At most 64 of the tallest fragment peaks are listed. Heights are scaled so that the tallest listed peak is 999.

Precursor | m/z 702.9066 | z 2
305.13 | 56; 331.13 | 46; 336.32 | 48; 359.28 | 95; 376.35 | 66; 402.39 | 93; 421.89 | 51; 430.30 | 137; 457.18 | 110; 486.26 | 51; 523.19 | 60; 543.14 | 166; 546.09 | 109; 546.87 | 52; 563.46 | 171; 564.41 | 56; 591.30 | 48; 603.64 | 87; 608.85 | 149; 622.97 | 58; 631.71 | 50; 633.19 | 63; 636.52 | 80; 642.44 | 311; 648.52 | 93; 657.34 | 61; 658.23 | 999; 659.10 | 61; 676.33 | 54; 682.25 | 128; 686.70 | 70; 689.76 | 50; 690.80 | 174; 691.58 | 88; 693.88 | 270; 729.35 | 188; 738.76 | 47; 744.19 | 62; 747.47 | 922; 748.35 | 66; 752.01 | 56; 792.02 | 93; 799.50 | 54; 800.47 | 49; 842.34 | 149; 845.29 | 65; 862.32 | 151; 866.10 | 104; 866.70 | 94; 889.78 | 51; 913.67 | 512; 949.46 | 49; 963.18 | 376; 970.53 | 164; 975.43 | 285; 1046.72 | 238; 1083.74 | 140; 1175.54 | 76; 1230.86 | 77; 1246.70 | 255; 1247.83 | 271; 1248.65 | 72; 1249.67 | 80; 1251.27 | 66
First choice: (tmt)-EALDALAGLFR (99%)
Mods: a TMT 6/10/11-plex tag on the N-terminus | Monoisotopic mass: 1403.7976 Da | Precursor error: +0.8 ppm | Cleavages seen: 10 of 10 | Protein match: Uncharacterized protein (PAPYR_5086, A0ABQ8UNF9)
Marked peaks: y2-NH3 at 305.13 | a1 at 331.13 | b1 at 359.28 | a2 at 402.39 | b2 at 430.30 | b3 at 543.14 | y5 at 563.46 | y5 iso1 at 564.41 | b4 at 658.23 | b4 iso1 at 659.10 | y6 at 676.33 | prec-H2O^2+ at 693.88 | b5 at 729.35 | y7 at 747.47 | y7 iso1 at 748.35 | b6 at 842.34 | y8 at 862.32 | b7 at 913.67 | b8 at 970.53 | y9 at 975.43 | y10 at 1046.72 | b9 at 1083.74 | b10 at 1230.86

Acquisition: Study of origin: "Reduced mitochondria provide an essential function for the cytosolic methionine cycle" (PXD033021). Material from Paratrimastix pyriformis was analysed. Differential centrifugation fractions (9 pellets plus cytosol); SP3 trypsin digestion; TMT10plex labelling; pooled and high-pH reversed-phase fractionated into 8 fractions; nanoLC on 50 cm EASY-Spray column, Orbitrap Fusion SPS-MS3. Sample conditions: material: cells; tmt channels: differential centrifugation subcellular fractions (LOPIT). Peptides were produced with trypsin as the protease. Acquired on Orbitrap Fusion with CID. Low-resolution MS/MS; allow 0.5 m/z on fragment masses.